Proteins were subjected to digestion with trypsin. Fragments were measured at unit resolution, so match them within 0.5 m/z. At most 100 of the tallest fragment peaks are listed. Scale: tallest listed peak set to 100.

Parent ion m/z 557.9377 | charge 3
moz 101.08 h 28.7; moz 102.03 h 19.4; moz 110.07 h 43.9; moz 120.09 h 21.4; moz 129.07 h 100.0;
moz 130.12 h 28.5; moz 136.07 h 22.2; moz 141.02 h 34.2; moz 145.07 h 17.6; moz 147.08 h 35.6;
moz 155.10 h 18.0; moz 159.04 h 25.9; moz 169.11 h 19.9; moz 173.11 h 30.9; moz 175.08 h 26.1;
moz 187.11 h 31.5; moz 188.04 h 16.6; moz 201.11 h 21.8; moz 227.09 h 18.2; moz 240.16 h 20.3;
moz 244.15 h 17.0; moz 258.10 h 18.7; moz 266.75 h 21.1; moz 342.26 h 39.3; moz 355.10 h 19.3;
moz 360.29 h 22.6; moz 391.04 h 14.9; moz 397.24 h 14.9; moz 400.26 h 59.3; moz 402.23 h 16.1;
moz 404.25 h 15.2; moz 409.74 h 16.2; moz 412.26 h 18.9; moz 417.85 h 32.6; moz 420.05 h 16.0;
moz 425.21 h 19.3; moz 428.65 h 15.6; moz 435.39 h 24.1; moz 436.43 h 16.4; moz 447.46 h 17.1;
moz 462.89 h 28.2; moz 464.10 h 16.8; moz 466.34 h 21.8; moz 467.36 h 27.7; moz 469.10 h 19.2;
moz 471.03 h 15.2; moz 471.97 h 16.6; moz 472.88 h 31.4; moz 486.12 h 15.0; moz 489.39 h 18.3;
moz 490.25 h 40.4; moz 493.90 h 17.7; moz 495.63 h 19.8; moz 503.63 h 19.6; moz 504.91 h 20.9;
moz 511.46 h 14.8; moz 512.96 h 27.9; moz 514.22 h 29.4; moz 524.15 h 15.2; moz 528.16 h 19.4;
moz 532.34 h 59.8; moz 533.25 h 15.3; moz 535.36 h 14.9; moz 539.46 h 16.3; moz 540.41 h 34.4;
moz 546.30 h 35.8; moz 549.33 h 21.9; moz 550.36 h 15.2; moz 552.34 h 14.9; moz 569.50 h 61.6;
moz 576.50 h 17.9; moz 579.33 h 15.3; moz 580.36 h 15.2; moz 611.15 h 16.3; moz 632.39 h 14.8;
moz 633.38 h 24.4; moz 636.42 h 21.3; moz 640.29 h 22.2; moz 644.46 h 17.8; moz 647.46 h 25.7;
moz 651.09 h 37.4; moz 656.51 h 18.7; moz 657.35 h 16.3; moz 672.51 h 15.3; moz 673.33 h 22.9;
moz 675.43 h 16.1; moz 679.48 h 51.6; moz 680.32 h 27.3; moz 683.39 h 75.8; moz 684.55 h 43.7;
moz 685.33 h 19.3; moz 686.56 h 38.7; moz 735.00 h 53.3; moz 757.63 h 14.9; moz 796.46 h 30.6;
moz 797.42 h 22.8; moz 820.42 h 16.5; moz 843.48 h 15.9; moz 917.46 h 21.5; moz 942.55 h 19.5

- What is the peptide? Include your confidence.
  1. GEQGYGFHLHGEKGR, almost certain

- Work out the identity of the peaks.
  683.39,y6
569.50,y10++
679.48,y12++
110.07,Imm-H
684.55,y6 iso1
342.26,y3-H2O or y6++
651.09,y11++
546.30,y5
187.11,b2
796.46,y7
467.36,y8++
175.08,y1
159.04,a2
360.29,y3
136.07,Imm-Y
120.09,Imm-F
169.11,b2-H2O
489.39,y4
535.36,b5

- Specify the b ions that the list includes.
  b2 and b5.

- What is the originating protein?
  Na(+)/H(+) exchange regulatory cofactor NHE-RF2 (Nherf2, Q9JHL1), residues 17 to 31.